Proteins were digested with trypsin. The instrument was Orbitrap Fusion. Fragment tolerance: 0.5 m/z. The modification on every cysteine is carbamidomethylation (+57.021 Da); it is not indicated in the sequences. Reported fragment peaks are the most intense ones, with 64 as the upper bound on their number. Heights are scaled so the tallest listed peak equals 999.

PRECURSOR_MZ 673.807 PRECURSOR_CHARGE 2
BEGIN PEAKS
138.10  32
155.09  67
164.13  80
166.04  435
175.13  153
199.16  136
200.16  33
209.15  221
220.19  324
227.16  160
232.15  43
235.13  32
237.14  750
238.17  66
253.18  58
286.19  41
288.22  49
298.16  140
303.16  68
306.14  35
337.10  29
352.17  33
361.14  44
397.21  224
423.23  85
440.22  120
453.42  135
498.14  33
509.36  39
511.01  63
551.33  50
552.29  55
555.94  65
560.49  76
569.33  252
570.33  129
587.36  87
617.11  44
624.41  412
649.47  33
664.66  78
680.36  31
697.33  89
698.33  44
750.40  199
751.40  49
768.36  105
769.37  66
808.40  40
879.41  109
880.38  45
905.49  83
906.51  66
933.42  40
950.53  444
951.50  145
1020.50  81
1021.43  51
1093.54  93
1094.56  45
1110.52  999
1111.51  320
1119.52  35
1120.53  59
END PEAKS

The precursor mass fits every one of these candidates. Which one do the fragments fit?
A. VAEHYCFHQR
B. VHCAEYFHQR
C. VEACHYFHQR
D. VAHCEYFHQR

VHCAEYFHQR, option B.

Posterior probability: 99%
Annotated peaks: 175.13 (y1) | 209.15 (a2) | 237.14 (b2) | 286.19 (y2-17) | 303.16 (y2) | 397.21 (b3) | 423.23 (y3-17) | 440.22 (y3 or a4) | 555.94 (y8(2+)) | 569.33 (y4-18 or a5) | 587.36 (y4) | 624.41 (y9(2+)) | 750.40 (y5) | 751.40 (y5+i) | 879.41 (y6) | 880.38 (y6+i) | 933.42 (y7-17) | 950.53 (y7) | 951.50 (y7+i) | 1093.54 (y8-17) | 1094.56 (y8-17+i) | 1110.52 (y8) | 1111.51 (y8+i)